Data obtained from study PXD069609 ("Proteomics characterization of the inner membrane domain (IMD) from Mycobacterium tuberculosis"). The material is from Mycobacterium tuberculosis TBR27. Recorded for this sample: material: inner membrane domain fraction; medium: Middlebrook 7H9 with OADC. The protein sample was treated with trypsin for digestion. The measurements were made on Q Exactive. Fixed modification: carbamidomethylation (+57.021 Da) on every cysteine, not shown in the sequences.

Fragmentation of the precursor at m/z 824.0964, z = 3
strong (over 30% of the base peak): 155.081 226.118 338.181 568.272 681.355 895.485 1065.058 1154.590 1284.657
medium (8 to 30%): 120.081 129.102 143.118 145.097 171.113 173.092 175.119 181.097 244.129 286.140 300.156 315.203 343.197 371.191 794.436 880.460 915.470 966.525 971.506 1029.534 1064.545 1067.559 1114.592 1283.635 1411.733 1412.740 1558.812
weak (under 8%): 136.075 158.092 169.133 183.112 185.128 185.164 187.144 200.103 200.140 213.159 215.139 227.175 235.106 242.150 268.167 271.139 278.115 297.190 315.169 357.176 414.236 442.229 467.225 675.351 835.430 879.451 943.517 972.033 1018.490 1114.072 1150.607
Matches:
  ATAVADIAAQFKESTATLITEYR, confident
Modified residues: none | Molecular formula: C109H176N28O37 | Calculated monoisotopic mass: 2469.2751 Da | Precursor mass error: -3.1 ppm | Share of listed intensity explained: 81% | From protein: Large ribosomal subunit protein uL10 (rplJ, P9WHE7) | Position in protein: 7-29 | Protein's organism: Mycobacterium tuberculosis | Neutral mass: 2469.267 Da
Labelled peaks: 120.081 (immonium F), 136.075 (immonium Y), 143.118 (AV-CO internal), 145.097 (a2), 155.081 (b2-H2O), 158.092 (y1-NH3), 171.113 (AV internal), 173.092 (b2), 175.119 (y1), 185.128 (IA internal), 187.144 (TL-CO internal), 200.103 (AQ internal), 215.139 (TL internal), 226.118 (b3-H2O), 227.175 (LI internal), 242.150 (AVA internal), 244.129 (b3), 271.139 (AAQ internal), 286.140 (VAD internal), 300.156 (ADI internal), 315.203 (a4), 338.181 (y2), 343.197 (b4), 357.176 (AVAD internal), 371.191 (ADIA internal), 414.236 (b5), 467.225 (y3), 568.272 (y4), 681.355 (y5), 794.436 (y6), 835.430 (y14-NH3++), 879.451 (y15++), 895.485 (y7), 966.525 (y8), 971.506 (y17++), 1064.545 (y19++), 1065.058 (y19++ isotope), 1067.559 (y9), 1114.072 (y20++), 1114.592 (y20++ isotope), 1154.590 (y10), 1283.635 (y11), 1411.733 (y12), 1412.740 (y12 isotope), 1558.812 (y13)